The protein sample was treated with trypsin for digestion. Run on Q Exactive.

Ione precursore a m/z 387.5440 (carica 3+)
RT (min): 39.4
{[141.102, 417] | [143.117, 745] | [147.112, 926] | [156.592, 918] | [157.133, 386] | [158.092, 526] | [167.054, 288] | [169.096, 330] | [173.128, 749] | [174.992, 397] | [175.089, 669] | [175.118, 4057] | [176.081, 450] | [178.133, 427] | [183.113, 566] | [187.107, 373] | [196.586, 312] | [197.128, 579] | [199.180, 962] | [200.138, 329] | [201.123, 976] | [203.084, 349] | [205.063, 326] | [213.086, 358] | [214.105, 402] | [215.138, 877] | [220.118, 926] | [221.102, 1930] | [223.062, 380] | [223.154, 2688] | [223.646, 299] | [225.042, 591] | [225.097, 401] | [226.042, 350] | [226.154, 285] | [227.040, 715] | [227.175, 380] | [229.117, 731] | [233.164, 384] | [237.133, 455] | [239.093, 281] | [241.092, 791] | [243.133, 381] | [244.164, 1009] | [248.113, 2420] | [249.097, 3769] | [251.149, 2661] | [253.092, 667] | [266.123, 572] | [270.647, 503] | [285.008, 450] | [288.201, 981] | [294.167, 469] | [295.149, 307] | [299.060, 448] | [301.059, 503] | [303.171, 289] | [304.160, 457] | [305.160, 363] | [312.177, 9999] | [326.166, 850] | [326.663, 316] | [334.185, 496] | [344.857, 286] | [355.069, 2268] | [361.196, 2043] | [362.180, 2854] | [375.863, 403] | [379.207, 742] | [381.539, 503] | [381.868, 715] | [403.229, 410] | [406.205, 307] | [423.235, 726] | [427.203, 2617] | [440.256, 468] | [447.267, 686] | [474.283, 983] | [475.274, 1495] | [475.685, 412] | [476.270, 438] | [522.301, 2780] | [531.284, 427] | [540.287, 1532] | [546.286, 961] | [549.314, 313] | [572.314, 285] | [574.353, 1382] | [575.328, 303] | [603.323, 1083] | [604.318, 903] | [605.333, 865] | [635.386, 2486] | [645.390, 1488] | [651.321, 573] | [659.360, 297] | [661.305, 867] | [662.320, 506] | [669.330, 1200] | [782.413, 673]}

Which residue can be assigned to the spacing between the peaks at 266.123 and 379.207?
Taking the difference yields 113.084, in agreement with leucine or isoleucine (L/I), residue mass 113.084.

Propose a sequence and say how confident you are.
QHLLEIDHR
ID confidence: near certain

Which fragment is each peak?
{"175.118": "y1", "312.177": "y2", "156.592": "y2++", "427.203": "y3", "214.105": "y3++", "540.287": "y4", "270.647": "y4++", "669.330": "y5", "782.413": "y6", "344.857": "y8+++", "266.123": "b2", "379.207": "b3", "158.092": "y1-NH3", "294.167": "y2-H2O", "295.149": "y2-NH3", "651.321": "y5-H2O", "326.166": "y5-H2O++", "248.113": "b2-H2O", "249.097": "b2-NH3", "361.196": "b3-H2O", "362.180": "b3-NH3", "474.283": "b4-H2O", "603.323": "b5-H2O", "381.539": "prec-H2O+++", "381.868": "prec-NH3+++", "199.180": "internal LL-CO", "201.123": "internal ID-CO", "215.138": "internal LE-CO", "223.154": "internal HL-CO", "225.097": "internal DH-CO", "227.175": "internal LL", "229.117": "internal ID", "243.133": "internal LE", "251.149": "internal HL", "253.092": "internal DH"}